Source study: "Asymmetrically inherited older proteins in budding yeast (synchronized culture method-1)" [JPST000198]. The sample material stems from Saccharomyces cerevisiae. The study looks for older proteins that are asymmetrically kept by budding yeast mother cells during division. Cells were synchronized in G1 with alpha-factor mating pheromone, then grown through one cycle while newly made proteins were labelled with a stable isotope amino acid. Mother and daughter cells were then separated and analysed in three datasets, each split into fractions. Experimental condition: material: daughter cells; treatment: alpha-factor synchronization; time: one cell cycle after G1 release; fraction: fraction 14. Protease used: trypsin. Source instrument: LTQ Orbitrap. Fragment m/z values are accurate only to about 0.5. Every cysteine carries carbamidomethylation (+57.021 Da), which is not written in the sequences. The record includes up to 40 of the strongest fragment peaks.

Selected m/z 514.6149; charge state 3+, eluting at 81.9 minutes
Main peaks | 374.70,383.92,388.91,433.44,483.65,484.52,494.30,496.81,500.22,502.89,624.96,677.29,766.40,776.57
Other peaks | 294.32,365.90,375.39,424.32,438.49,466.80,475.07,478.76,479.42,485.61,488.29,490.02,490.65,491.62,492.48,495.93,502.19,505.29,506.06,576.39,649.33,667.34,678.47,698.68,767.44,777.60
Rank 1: THEPTTVVTYLFK(+6) (70%); alternatively something else (30%)
Fragment assignments:
m/z 576.39: y4
m/z 677.29: y5
m/z 776.57: y6
m/z 388.91: y6++
m/z 438.49: y7++
m/z 667.34: b6
m/z 766.40: b7
m/z 383.92: b7++
m/z 433.44: b8++
m/z 649.33: b6-H2O
m/z 374.70: b7-H2O++
m/z 424.32: b8-H2O++
m/z 678.47: y5 M+1
m/z 767.44: b7 M+1
m/z 777.60: y6 M+1